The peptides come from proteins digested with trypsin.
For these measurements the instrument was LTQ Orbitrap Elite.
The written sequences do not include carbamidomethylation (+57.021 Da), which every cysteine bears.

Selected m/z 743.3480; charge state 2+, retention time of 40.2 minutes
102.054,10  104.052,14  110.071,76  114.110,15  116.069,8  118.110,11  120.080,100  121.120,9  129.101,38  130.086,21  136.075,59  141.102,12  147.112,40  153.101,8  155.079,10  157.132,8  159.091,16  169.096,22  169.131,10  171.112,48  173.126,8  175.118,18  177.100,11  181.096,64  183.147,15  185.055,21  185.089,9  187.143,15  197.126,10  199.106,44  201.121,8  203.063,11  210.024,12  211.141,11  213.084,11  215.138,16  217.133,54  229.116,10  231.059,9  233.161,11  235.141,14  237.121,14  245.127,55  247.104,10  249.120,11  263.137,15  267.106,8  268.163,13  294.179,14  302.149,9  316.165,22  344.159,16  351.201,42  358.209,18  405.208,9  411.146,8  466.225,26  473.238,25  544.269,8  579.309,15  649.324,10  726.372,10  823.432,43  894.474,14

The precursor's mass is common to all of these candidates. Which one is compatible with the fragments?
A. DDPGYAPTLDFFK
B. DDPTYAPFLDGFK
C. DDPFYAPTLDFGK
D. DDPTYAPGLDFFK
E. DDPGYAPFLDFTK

B

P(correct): 0.99
Annotated peaks: Imm-F (120.080), Imm-Y (136.075), y7 (823.432), y3 (351.201), y1 (147.112), y1-H2O (129.101), y4 (466.225), int(PFLD) (473.238), int(APF) (316.165), y1-NH3 (130.086), int(PFL) (358.209), y5 (579.309), y2 (294.179), y8 (894.474), a2 (203.063), y6 (726.372), b2 (231.059), b4-H2O (411.146)